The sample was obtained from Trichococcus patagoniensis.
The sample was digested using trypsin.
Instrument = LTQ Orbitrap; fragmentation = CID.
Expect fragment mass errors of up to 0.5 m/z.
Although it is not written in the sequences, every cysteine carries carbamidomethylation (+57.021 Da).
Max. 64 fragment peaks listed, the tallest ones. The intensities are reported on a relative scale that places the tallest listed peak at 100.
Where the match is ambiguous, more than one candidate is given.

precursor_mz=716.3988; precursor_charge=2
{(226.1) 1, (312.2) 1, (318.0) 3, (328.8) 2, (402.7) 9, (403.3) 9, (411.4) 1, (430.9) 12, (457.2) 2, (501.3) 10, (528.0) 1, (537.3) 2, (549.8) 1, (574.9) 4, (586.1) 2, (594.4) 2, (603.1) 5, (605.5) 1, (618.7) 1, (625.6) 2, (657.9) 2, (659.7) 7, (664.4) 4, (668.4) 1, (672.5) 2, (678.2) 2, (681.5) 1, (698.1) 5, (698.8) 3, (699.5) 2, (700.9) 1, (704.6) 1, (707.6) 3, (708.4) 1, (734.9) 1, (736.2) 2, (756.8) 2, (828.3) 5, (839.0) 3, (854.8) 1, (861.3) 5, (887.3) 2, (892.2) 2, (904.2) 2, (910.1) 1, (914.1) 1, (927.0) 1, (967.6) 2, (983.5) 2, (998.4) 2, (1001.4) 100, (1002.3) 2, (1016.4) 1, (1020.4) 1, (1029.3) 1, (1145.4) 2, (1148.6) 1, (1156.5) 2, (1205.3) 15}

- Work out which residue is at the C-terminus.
  K = lysine.

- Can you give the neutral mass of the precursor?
  The value is 1430.783 Da, the product of (m/z − 1.00728) and 2.

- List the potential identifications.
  {"LLGFPTANIQTEK": 0.99}

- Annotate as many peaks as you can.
  402.7 (y(7)++); 1001.4 (y(9)); 501.3 (y(9)++); 574.9 (y(10)++); 1205.3 (y(11)); 603.1 (y(11)++); 659.7 (y(12)++); 430.9 (b(4)); 887.3 (y(8)-NH3); 403.3 (a(4)); 1002.3 (y(9) isotope)